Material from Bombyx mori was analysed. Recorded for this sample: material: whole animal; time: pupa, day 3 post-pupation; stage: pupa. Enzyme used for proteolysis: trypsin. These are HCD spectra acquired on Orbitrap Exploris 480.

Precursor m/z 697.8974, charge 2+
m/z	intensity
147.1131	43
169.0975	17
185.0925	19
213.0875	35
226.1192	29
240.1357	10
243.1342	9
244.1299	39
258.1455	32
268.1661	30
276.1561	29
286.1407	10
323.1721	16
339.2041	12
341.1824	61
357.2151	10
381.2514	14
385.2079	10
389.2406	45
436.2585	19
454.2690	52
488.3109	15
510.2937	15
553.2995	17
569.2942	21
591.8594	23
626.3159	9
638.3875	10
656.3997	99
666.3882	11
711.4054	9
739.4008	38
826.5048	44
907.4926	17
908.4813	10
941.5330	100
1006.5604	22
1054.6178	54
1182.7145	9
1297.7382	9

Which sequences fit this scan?
1. PDKIDGLPAVLEK - 99%

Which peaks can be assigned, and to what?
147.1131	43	y1
169.0975	17	PA internal
185.0925	19	a2
213.0875	35	b2
226.1192	29	?
240.1357	10	?
243.1342	9	LE internal
244.1299	39	DK internal
258.1455	32	y2-H2O
268.1661	30	GLP internal
276.1561	29	y2
286.1407	10	IDG internal
323.1721	16	b3-H2O
339.2041	12	GLPA internal
341.1824	61	b3
357.2151	10	DKI internal
381.2514	14	LPAV internal
385.2079	10	?
389.2406	45	y3
436.2585	19	b4-H2O
454.2690	52	b4
488.3109	15	y4
510.2937	15	PAVLE internal
553.2995	17	?
569.2942	21	b5
591.8594	23	y11²⁺
626.3159	9	b6
638.3875	10	y6-H2O
656.3997	99	y6
666.3882	11	?
711.4054	9	a7
739.4008	38	b7
826.5048	44	y8
907.4926	17	b9
908.4813	10	?
941.5330	100	y9
1006.5604	22	b10
1054.6178	54	y10
1182.7145	9	y11
1297.7382	9	y12

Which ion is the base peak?
It is y9 at m/z 941.5330: the last 9 residues (DGLPAVLEK), charge 1+.

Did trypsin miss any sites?
Missed after K3; count 1.

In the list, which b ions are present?
b2, b3, b4, b5, b6, b7, b9 and b10.